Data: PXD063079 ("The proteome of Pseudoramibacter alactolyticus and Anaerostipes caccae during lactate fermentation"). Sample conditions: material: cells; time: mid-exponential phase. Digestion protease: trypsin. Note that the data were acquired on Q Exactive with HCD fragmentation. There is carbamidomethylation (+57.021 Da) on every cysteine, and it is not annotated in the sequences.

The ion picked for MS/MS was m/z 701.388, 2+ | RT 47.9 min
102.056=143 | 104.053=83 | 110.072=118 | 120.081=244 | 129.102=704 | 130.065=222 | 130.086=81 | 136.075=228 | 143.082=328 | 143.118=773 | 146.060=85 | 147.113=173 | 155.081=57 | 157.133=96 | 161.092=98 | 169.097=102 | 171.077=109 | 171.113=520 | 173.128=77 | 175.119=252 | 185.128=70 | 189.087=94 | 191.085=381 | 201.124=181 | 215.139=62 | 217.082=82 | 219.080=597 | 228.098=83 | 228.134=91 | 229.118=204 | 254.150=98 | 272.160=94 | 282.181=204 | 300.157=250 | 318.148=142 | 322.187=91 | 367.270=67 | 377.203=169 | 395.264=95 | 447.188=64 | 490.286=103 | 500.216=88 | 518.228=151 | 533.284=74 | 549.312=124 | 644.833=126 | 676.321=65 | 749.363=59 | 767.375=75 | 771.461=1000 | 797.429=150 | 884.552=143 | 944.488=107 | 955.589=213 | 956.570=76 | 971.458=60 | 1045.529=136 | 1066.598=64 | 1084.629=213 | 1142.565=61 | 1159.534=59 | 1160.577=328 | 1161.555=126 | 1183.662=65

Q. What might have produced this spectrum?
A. SMVEAIPALITEK
Estimated confidence: very strong, 99%

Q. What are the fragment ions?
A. 147.113 y1 | 377.203 y3 | 490.286 y4 | 771.461 y7 | 884.552 y8 | 955.589 y9 | 1084.629 y10 | 219.080 b2 | 318.148 b3 | 447.188 b4 | 518.228 b5 | 129.102 y1-H2O | 130.086 y1-NH3 | 500.216 b5-H2O | 191.085 a2 | 282.181 internal AIP | 300.157 internal VEA | 395.264 internal IPAL | 102.056 E immonium | 104.053 M immonium